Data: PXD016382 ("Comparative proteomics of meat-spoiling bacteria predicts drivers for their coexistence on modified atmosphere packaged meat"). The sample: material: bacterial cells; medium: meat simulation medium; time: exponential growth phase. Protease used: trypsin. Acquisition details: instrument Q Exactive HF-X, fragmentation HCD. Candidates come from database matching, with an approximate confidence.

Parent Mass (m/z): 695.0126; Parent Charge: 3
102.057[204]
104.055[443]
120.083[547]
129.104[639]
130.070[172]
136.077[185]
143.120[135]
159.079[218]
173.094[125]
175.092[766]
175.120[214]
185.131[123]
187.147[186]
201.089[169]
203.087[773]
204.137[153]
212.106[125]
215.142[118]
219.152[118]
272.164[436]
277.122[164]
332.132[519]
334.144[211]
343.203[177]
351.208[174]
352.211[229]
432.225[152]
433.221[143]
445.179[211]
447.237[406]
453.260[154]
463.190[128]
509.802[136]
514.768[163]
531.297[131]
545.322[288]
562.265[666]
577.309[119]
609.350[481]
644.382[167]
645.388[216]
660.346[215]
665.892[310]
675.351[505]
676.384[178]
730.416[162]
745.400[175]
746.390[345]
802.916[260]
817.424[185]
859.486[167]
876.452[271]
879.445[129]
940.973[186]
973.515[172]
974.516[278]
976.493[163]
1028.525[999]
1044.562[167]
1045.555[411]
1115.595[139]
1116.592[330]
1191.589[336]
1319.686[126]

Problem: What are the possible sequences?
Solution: MAEFDAVKYPNAAIDSQGR
Est. probability: 0.99

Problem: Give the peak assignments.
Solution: 175.120 -> y1, 447.237 -> y4, 562.265 -> y5, 675.351 -> y6, 746.390 -> y7, 817.424 -> y8, 1028.525 -> y10, 514.768 -> y10++, 1191.589 -> y11, 1319.686 -> y12, 660.346 -> y12++, 745.400 -> y14++, 802.916 -> y15++, 876.452 -> y16++, 940.973 -> y17++, 976.493 -> y18++, 203.087 -> b2, 332.132 -> b3, 175.092 -> a2, 173.094 -> internal AE-CO, 185.131 -> internal AI, 201.089 -> internal AE, 212.106 -> internal PN, 277.122 -> internal EF, 334.144 -> internal FDA, 463.190 -> internal AEFD, 102.057 -> immonium E, 104.055 -> immonium M, 120.083 -> immonium F, 136.077 -> immonium Y

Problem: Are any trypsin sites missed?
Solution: 1; cleavage was missed after K8.

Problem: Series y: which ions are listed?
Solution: y1, y4, y5, y6, y7, y8, y10, y11, y12, y14, y15, y16, y17 and y18.

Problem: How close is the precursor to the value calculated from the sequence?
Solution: A theoretical m/z of 695.0020 puts the error at +15.3 ppm.